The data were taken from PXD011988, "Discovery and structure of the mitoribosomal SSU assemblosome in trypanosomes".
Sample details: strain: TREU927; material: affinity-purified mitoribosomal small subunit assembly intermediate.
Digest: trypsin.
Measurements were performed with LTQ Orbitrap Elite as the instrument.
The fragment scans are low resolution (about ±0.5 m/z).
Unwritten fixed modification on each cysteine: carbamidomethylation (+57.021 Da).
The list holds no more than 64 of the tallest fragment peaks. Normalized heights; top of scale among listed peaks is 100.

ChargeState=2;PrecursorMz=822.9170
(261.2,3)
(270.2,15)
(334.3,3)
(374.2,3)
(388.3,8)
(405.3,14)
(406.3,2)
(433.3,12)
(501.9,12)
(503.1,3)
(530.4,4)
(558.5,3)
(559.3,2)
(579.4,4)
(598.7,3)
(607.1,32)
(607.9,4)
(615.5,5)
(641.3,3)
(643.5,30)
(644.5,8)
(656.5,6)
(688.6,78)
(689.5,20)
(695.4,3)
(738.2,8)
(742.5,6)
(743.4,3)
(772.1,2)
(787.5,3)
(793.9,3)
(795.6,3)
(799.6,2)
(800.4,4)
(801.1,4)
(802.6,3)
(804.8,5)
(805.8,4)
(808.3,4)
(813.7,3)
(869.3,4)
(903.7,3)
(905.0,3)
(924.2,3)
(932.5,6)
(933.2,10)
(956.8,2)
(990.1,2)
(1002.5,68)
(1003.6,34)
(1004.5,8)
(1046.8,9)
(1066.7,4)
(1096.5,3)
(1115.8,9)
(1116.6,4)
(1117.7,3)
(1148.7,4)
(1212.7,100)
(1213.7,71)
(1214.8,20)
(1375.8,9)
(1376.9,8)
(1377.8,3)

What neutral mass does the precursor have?
With 1.00728 as the proton mass, (m/z − 1.00728) × 2 = 1643.819 Da.

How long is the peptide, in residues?
Its length is 13 residues.

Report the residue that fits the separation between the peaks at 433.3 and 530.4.
Peak-to-peak difference 97.1; matches proline (P), residue mass 97.1.

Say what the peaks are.
y4+: 579.4
y5+ +Y: 742.5
y7+ +PY: 1002.5
y7++: 501.9
y8+ +L: 1115.8
y8++: 558.5
y9+ +P: 1212.7
y9++: 607.1
y10+ +Y: 1375.8
y10++: 688.6
b3+ +GLV: 270.2
b4+ +Y: 433.3
b5+ +P: 530.4
b6+ +L: 643.5
b8+ +PY: 903.7
b9+ +Y: 1066.7
a4+: 405.3
a6+: 615.5
b6+ isotope: 644.5
y5+ isotope: 743.4
y7+ isotope: 1003.6
y8+ isotope: 1116.6
y9+ isotope: 1213.7
y10+ isotope: 1376.9

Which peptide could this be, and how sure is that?
1. GLVYPLPYYAM(ox)WR | confident, 99%

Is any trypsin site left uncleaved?
Count: 0.

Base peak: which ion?
m/z: 1212.7 | Ion: y9+ | Description: the last 9 residues (PLPYYAMWR), charge 1+

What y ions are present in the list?
y4, y5, y7, y8, y9 and y10.